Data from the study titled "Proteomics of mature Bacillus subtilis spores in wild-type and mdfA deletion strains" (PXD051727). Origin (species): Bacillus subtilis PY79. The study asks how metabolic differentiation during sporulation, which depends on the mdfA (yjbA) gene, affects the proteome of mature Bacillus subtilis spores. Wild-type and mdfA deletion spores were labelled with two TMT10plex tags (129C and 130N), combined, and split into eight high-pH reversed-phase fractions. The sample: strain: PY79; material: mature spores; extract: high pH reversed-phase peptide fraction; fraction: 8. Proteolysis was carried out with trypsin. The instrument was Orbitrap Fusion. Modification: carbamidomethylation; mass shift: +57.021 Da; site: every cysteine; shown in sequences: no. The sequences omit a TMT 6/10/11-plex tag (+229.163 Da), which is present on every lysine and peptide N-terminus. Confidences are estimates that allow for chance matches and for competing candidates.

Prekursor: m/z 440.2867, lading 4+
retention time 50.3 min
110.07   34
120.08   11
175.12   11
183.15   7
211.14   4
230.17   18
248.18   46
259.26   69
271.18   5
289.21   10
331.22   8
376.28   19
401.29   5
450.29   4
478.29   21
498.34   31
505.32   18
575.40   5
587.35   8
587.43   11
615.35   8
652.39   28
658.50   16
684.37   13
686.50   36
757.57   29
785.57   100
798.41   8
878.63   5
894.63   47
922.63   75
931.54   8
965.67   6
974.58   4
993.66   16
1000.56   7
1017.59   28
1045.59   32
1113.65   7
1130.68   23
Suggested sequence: KVVHAIFEK (99%)
Modifications: only the fixed ones; Elemental formula: C75[13C]12H143N16[15N]3O18; Monoisotopic mass: 1757.1172 Da; Share of listed intensity explained: 58%; From protein: Uncharacterized protein YbxB (ybxB, P37872); Precursor neutral mass: 1757.118 Da
What each peak is:
110.07   34 = immonium H
120.08   11 = immonium F
175.12   11 = ?
183.15   7 = ?
211.14   4 = ?
230.17   18 = cleaved tag
248.18   46 = ?
259.26   69 = ?
271.18   5 = ?
289.21   10 = ?
331.22   8 = ?
376.28   19 = y1
401.29   5 = ?
450.29   4 = ?
478.29   21 = y6-H2O++
498.34   31 = ?
505.32   18 = y2
575.40   5 = ?
587.35   8 = ?
587.43   11 = b1
615.35   8 = ?
652.39   28 = y3
658.50   16 = a2
684.37   13 = ?
686.50   36 = b2
757.57   29 = a3
785.57   100 = b3
798.41   8 = ?
878.63   5 = ?
894.63   47 = a4
922.63   75 = b4
931.54   8 = ?
965.67   6 = a5
974.58   4 = ?
993.66   16 = b5
1000.56   7 = ?
1017.59   28 = ?
1045.59   32 = ?
1113.65   7 = ?
1130.68   23 = ?